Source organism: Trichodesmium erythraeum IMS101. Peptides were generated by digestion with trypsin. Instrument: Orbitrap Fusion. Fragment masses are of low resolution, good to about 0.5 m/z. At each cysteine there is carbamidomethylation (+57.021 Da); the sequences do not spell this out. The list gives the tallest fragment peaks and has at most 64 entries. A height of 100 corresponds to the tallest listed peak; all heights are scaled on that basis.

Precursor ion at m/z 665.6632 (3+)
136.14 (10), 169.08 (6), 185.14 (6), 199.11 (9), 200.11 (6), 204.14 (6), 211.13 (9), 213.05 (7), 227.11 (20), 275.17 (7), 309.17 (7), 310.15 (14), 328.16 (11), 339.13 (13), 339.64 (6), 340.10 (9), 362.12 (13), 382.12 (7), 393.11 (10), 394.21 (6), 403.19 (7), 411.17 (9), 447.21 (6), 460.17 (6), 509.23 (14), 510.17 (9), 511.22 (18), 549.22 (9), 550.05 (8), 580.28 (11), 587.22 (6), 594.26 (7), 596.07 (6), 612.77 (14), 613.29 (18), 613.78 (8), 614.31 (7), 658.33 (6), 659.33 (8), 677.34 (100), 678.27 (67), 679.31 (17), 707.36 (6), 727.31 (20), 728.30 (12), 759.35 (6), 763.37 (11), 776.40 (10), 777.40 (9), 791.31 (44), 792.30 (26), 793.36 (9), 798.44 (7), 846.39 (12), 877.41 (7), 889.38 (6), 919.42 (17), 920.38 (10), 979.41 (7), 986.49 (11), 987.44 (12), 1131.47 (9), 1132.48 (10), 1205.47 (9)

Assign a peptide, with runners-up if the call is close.
TGDKM[Oxidation]EIPETTVPAFSAGK (confidence 0.99)

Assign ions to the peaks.
204.14	y2
275.17	y3
339.13	y7²⁺
362.12	y4
509.23	y5
549.22	b5
580.28	y6
613.29	y17³⁺
677.34	y7
759.35	y8-NH3
763.37	a7
776.40	y8
791.31	b7
792.30	b7 M+1
877.41	y9
919.42	y17²⁺

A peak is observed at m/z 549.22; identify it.
m/z 549.22 is assigned as b5, that is, the first 5 residues (TGDKM), charge 1+.

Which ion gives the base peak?
Assignment for m/z 677.34: y7, i.e. the last 7 residues (PAFSAGK), charge 1+.

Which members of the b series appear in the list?
b5 and b7.

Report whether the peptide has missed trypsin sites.
Total missed: 1 (after K4).